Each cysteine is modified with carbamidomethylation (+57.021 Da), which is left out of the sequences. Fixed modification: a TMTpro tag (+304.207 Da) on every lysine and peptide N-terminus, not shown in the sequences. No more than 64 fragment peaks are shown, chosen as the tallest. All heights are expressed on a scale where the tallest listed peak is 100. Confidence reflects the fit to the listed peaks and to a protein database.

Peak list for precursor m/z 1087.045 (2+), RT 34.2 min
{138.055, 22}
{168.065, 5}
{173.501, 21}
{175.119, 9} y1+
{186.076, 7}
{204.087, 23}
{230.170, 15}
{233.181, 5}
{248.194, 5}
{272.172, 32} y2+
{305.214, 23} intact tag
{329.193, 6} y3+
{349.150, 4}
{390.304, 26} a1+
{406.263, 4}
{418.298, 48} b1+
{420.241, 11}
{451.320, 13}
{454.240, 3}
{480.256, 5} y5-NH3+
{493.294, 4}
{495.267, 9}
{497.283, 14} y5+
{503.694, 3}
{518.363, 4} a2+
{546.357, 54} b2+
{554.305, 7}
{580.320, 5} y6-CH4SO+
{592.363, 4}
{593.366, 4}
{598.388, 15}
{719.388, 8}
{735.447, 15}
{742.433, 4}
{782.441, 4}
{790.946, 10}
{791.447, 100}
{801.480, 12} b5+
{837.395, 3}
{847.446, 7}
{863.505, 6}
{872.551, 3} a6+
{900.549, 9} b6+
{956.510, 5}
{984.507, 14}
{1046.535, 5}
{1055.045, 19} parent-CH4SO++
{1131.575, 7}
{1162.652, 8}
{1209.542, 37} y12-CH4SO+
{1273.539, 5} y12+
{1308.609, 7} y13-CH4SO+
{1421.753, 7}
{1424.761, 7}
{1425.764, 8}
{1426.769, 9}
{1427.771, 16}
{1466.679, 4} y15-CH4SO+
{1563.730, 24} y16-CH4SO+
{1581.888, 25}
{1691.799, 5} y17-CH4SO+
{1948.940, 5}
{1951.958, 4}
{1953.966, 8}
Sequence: IQPGTVPGCNNSM(ox)PAGPR
P(correct): 90%
Modifications: oxidation on M13 | Theoretical neutral mass: 2172.0740 Da | Share of listed intensity explained: 43% | Bonds covered: 8 of 17 | Source protein: Phospholipid phosphatase-related protein type 4 (Plppr4, Q7TMB7) | Order not shown by the fragments: P3-T5, P7-M13, P14-A15

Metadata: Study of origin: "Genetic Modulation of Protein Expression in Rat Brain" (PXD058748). The sample analysed here came from Rattus norvegicus. Sample details: material: whole brain. Enzyme used for proteolysis: trypsin. Instrument: Orbitrap Fusion, HCD.